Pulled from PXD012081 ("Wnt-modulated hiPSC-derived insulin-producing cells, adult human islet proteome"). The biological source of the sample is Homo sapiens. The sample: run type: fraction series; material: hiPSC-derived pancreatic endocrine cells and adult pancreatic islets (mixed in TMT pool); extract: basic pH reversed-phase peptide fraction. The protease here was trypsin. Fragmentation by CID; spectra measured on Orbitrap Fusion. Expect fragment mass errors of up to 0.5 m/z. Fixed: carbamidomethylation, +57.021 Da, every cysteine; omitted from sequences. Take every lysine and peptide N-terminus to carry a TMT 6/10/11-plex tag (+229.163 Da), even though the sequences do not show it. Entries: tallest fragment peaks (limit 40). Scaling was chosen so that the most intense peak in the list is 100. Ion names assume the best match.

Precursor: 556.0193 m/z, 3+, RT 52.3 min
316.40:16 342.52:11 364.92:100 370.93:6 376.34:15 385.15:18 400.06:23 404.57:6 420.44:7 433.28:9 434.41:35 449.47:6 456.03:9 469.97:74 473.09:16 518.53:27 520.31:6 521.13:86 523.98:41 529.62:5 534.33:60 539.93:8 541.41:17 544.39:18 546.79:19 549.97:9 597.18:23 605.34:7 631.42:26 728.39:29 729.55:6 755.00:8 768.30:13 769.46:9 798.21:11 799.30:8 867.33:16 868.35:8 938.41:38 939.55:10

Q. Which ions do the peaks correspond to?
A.
  316.40 y4²⁺
  364.92 y5²⁺
  376.34 y1
  400.06 y6²⁺
  433.28 y2
  434.41 b6²⁺
  469.97 b7²⁺
  518.53 b8²⁺
  534.33 y3
  549.97 parent-H2O³⁺
  631.42 y4
  728.39 y5
  729.55 y5 13C
  768.30 b5
  867.33 b6
  868.35 b6 13C
  938.41 b7
  939.55 b7 13C

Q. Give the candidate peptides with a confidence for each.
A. RTPLAVAPPTGK
Assignment confidence: very strong, 99%

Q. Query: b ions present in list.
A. b5, b6, b7 and b8.

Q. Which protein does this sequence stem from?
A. Isoform 9 of Methyl-CpG-binding domain protein 1 (MBD1, Q9UIS9-9), residues 280 to 291.